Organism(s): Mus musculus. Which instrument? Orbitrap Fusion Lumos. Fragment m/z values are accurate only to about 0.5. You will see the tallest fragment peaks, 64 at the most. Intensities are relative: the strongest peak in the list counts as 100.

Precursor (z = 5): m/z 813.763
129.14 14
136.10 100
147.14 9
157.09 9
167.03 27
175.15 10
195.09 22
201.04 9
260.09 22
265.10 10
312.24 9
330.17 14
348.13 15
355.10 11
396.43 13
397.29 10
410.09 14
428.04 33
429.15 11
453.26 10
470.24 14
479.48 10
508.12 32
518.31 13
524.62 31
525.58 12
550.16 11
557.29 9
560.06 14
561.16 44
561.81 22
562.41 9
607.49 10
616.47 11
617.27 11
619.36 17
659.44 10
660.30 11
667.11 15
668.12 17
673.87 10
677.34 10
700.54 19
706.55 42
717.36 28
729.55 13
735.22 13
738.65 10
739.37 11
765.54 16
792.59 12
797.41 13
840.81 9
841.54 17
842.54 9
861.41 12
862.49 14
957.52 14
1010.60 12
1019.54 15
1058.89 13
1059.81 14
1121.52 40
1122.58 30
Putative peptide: none found
Observed mass: 4063.779 Da